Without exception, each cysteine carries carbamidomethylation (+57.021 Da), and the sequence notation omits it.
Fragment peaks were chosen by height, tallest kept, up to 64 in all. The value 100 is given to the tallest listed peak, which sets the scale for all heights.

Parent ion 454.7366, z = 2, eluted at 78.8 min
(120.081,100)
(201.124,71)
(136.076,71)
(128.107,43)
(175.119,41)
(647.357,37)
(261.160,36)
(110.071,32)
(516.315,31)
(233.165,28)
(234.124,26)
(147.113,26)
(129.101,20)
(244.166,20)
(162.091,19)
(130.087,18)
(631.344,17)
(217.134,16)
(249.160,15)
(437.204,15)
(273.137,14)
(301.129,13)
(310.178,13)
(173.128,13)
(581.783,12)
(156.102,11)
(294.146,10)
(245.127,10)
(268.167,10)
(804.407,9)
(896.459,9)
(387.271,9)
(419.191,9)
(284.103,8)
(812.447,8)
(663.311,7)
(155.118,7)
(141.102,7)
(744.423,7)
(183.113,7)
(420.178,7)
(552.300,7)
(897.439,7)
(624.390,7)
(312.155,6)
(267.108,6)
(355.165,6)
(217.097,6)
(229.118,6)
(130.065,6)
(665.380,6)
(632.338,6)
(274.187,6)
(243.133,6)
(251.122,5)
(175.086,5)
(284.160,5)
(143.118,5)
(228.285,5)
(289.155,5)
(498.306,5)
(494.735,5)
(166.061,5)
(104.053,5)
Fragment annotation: 175.12: y(1) | 274.19: y(2) | 387.27: y(3) | 516.32: y(4) | 647.36: y(5) | 498.31: y(4)-H2O | 234.12: a(2) | 104.05: imm(M) | 120.08: imm(F)
Best match: NFMELVR
ID confidence: near certain
Mods: none
Theoretical neutral mass: 907.4586 Da
Precursor error: +0.1 ppm
Cleavages seen: 5 of 6
Source protein: Peptidyl-prolyl cis-trans isomerase (733108, Q1HQ20)
Residues: 43-49
Organism: Bombyx mori
Precursor neutral mass: 907.459 Da

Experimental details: Sample origin: Bombyx mori. Recorded for this sample: material: whole animal; time: pupa, day 3 post-pupation; stage: pupa. Proteins were subjected to digestion with trypsin. MS2 spectra: HCD, acquired on Orbitrap Exploris 480.